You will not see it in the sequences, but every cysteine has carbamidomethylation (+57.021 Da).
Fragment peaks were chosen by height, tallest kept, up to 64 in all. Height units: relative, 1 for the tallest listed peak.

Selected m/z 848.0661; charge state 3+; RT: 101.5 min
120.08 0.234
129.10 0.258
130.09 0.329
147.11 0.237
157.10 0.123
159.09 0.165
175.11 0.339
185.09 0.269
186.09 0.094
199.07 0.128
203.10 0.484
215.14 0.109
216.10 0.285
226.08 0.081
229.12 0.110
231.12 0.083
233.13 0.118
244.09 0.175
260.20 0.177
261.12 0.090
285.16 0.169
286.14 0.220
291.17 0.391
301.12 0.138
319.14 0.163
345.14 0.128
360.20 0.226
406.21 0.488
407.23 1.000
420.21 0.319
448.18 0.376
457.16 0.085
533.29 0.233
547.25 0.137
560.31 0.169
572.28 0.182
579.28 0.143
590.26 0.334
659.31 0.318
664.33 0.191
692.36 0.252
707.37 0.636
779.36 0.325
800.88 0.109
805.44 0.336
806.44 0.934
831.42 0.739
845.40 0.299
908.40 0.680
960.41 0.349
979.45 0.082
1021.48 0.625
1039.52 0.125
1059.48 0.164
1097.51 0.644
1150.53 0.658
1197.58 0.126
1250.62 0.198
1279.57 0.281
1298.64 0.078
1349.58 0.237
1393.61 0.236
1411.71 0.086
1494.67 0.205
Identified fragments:
mz,ion
360.20,y3 +GQR
572.28,y5 +PD
659.31,y6 +S
845.40,y7 +W
960.41,y8 +D
1059.48,y9 +V
215.14,b2 +LT
1021.48,b10
1150.53,b11 +E
159.09,imm W
Best match: LTTDLPGHADEVYAVDWSPDGQR, 0.90
Chemical formula: C111H164N30O39
Theoretical neutral mass: 2541.1772 Da
Intensity explained: 17%
Bonds covered: 9 of 22
Source protein: Notchless protein homolog 1 (Nle1, B2GV82)
Location: 450-472
Species: Rattus norvegicus
Measured neutral mass: 2541.176 Da
Stretches of unproven order: L1-T2, T3-D10, V12-A14, P19-D20, G21-R23
Probable second peptide in the scan: TTTNEELEDMLESGK (2+), giving y1 147.11, b2 203.10, y3 291.17, y4 420.21, y6 664.33, y7 779.36, y8 908.40, y11 1279.57, y12 1393.61, y13 1494.67

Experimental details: Origin (species): Rattus norvegicus. Proteins were cut into peptides with trypsin. The instrument was Q Exactive.